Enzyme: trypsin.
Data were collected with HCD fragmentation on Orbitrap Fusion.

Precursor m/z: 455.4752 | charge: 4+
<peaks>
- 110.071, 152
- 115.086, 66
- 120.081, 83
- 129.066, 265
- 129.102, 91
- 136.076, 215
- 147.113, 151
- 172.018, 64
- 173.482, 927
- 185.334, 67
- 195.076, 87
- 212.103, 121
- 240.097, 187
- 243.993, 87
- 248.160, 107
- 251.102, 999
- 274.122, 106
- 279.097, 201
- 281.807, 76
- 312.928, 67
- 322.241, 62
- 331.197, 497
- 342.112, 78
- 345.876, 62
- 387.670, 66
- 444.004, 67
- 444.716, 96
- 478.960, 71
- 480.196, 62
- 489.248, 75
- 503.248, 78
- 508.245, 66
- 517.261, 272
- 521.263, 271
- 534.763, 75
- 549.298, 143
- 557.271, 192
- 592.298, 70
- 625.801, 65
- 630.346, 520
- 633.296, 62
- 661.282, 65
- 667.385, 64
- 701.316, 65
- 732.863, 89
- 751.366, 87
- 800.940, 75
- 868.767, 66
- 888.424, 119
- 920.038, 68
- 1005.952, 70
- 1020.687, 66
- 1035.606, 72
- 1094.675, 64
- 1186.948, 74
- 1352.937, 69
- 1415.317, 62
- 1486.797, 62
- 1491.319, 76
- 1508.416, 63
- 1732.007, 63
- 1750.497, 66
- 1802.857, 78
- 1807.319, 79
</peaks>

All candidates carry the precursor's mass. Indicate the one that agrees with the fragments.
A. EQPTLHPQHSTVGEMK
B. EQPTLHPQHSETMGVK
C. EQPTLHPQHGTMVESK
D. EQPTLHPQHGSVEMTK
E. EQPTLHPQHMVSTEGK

Answer: D (EQPTLHPQHGSVEMTK).

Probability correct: 0.99
Assignments: y14+++ (521.26), y10++ (557.27), b2-H2O+ (240.10), immonium H (110.07), y1+ (147.11), y8+ (888.42), y2+ (248.16), y8++ (444.72), y1-H2O+ (129.10), y13++ (732.86), y7+ (751.37), b9++ (534.76), y4+ (508.25), y11++ (625.80)